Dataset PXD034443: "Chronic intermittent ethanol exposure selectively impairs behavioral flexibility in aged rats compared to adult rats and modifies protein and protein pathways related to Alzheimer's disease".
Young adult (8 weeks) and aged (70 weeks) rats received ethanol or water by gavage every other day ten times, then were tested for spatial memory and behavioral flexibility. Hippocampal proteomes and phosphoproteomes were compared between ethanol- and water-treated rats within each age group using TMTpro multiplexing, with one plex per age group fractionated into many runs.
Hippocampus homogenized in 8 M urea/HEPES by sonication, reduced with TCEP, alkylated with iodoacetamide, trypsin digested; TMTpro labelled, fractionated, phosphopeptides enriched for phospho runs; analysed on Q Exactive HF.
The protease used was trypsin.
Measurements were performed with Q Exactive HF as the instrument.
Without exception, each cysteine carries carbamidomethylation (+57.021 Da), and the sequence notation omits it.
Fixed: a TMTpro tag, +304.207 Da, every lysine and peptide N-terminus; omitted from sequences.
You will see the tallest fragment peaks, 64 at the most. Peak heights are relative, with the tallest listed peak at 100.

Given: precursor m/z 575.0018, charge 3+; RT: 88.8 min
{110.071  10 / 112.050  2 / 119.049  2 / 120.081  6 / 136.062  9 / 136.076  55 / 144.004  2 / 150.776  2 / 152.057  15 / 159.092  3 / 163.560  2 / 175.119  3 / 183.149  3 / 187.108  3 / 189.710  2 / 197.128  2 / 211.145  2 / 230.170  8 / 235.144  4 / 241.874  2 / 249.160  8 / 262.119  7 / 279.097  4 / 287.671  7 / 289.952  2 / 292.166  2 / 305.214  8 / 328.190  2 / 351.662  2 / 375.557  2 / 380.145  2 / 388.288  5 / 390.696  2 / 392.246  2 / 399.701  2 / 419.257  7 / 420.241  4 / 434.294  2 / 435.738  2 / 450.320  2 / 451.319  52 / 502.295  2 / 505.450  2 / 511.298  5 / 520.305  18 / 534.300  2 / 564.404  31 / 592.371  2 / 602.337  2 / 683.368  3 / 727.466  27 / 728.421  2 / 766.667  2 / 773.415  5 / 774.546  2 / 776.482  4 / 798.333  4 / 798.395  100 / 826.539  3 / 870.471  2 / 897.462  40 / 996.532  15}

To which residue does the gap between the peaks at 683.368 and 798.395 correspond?
Difference 115.027, in line with aspartate (D) (residue mass 115.027).

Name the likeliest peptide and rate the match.
NTYDVVYLK - near certain

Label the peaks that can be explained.
immonium Y at 136.08; internal-YD at 279.10; intact tag at 305.21; internal-TYD at 380.15; b1 at 419.26; y1-NH3 at 434.29; y1 at 451.32; b2-H2O at 502.30; b2 at 520.31; y2 at 564.40; b3 at 683.37; y3 at 727.47; b4 at 798.40; y4 at 826.54; b5 at 897.46; b6 at 996.53

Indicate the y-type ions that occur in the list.
y1, y2, y3 and y4.